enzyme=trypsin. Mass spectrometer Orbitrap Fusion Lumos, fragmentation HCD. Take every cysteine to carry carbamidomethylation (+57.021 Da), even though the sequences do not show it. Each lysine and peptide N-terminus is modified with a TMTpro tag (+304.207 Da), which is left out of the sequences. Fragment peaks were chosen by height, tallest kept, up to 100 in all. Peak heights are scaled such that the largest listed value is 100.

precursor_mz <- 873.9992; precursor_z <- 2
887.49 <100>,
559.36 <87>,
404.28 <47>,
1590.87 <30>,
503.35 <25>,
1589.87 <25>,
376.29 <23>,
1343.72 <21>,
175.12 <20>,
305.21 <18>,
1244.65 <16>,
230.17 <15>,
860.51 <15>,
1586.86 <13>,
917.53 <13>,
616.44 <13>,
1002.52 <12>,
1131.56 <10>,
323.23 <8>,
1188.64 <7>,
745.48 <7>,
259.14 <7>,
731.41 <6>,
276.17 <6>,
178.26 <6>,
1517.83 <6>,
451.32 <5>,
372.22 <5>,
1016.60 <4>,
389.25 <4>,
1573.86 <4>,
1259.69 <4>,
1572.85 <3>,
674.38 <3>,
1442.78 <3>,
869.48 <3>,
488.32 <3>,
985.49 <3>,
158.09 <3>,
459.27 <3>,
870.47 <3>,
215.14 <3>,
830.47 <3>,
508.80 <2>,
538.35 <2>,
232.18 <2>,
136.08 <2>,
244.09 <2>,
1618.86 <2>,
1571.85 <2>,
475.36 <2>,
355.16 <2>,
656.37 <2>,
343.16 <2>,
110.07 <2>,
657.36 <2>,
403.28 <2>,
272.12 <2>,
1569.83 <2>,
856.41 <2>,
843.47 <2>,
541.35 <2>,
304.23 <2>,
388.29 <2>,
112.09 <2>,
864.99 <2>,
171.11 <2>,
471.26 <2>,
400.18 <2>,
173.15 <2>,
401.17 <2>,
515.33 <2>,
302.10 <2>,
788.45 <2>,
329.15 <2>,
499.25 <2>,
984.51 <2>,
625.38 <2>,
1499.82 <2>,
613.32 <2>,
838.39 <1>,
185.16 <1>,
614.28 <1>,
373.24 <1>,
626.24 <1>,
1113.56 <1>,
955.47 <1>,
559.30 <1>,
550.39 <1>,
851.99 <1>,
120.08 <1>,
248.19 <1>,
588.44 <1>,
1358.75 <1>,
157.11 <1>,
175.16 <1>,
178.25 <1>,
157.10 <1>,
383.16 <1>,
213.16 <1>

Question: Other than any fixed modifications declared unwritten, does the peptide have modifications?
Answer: No.

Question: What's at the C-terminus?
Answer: It is arginine (R).

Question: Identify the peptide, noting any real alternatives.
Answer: VVIEDGVGDAVLTR (99%)

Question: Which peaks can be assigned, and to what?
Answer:
* 887.49 = y(9)
* 559.36 = y(5)
* 404.28 = b(1)
* 503.35 = b(2)
* 376.29 = a(1)
* 1343.72 = y(13)
* 175.12 = y(1)
* 305.21 = tag ion
* 1244.65 = y(12)
* 860.51 = b(5)
* 917.53 = b(6)
* 616.44 = b(3)
* 1002.52 = y(10)
* 1131.56 = y(11)
* 1188.64 = b(9)
* 745.48 = b(4)
* 259.14 = y(2)-NH3
* 731.41 = y(7)
* 276.17 = y(2)
* 372.22 = y(3)-NH3
* 1016.60 = b(7)
* 389.25 = y(3)
* 674.38 = y(6)
* 869.48 = y(9)-H2O
* 488.32 = y(4)
* 985.49 = y(10)-NH3
* 158.09 = y(1)-NH3
* 870.47 = y(9)-NH3
* 215.14 = internal-LT
* 830.47 = y(8)
* 244.09 = internal-GDA
* 475.36 = a(2)
* 656.37 = y(6)-H2O
* 343.16 = internal-VGDA
* 657.36 = y(6)-NH3
* 272.12 = internal-DGV
* 541.35 = y(5)-H2O
* 112.09 = Imm-R-NH3
* 864.99 = prec-H2O++
* 171.11 = internal-AV
* 401.17 = internal-EDGV
* 302.10 = internal-EDG
* 329.15 = internal-DGVG
* 984.51 = y(10)-H2O
* 185.16 = internal-VI-CO
* 1113.56 = y(11)-H2O
* 588.44 = a(3)
* 1358.75 = b(11)
* 157.11 = y(1)-H2O
* 157.10 = internal-GV
* 213.16 = internal-VI